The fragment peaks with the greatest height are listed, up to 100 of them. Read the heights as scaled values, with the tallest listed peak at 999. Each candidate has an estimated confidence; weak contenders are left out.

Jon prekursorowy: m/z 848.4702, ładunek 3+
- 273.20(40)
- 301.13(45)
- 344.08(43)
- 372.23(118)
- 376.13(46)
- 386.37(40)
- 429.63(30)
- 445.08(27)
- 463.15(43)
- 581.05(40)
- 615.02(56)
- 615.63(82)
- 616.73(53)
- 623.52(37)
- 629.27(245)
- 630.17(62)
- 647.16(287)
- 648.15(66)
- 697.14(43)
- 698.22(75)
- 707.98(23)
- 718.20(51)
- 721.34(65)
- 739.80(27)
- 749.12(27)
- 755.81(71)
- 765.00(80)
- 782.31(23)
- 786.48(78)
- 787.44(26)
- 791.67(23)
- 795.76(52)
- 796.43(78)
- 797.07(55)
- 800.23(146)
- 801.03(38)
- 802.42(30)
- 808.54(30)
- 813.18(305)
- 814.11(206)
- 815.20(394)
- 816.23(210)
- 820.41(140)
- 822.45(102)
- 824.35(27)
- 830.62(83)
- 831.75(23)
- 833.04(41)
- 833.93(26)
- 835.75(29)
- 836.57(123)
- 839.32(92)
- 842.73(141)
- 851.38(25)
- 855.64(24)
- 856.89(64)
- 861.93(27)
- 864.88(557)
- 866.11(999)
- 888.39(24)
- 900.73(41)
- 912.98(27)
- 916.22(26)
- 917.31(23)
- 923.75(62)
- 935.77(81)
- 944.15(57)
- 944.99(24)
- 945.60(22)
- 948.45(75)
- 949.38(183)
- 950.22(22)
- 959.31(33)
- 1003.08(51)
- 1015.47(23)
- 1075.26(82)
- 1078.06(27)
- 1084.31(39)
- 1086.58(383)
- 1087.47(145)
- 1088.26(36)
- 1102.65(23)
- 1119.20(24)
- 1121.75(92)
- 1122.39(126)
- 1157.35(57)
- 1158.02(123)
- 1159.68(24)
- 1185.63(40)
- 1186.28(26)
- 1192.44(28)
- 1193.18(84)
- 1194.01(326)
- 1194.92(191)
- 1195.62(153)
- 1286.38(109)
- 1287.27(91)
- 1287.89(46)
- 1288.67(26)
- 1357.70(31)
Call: [+229.1629]-AAPAASDSK[+229.1629]PSSAEPAPSSK[+229.1629] - very strong, 99%
Modified residues: a TMT 6/10/11-plex tag on the N-terminus, a TMT 6/10/11-plex tag on K9 and a TMT 6/10/11-plex tag on K20
Molecular formula: C101[13C]12H186N25[15N]3O37
Backbone bonds with an ion: 14 of 19
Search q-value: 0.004
Protein: Brain acid soluble protein 1 (Basp1, Q91XV3)
Protein positions: 162-181
Species: Mus musculus
Measured neutral mass: 2542.389 Da
Specificity: one end was not made by the enzyme
Residues the ladder does not order: P3-S6, P10-S11, P17-S18
What each peak is:
  301.13 b1+
  344.08 a2+
  372.23 b2+
  376.13 y1+
  445.08 y2-H2O+
  463.15 y2+
  629.27 b9++ or y4-H2O+
  647.16 y4+
  648.15 y4+ 13C
  698.22 b6+
  718.20 y5+
  721.34 b11++
  800.23 b13++
  813.18 b7+
  814.11 b7+ 13C
  815.20 y6+
  816.23 y6+ 13C
  822.45 y12++
  864.88 b14++
  866.11 y13++
  949.38 b16++
  1015.47 y8+
  1075.26 b19-H2O++
  1086.58 y18++
  1122.39 y19++
  1286.38 y11+
  1287.27 y11+ 13C

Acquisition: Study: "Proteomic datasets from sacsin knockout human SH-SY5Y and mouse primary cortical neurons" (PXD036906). Sample species: Mus musculus. Cleaved with trypsin. Precursors were fragmented using CID. Fragment masses are of low resolution, good to about 0.5 m/z.